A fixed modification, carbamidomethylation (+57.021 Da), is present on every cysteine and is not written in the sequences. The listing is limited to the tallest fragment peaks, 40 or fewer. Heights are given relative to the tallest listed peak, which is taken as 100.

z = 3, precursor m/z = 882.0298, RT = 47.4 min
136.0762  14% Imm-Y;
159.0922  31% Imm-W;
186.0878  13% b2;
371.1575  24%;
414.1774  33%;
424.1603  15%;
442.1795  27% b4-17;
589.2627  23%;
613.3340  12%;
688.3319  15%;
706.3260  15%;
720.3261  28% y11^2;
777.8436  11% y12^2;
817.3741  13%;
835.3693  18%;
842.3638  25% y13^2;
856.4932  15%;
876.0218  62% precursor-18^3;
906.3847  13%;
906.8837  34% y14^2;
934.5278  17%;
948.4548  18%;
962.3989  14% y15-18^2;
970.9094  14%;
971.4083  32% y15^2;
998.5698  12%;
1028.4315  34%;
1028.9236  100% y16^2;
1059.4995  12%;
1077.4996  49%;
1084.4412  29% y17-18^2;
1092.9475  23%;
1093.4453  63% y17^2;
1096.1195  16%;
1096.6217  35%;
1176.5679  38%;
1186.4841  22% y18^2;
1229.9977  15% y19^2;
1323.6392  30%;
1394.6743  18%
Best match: QGSWEDEEEDYEEELTDN[+0.9840]RNR
Match confidence: 55%
Could also be: QGSWEDEEEDYEEELTDNRN[+0.9840]R [35%]
Positional isomers that this scan does not fully resolve.
Source protein: Voltage-dependent L-type calcium channel subunit beta-1 (CACNB1, Q02641); Position in protein: 545-565; Neutral mass: 2643.068 Da

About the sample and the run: Source organism: Homo sapiens. Digestion protease: trypsin. Fragmentation was done with HCD.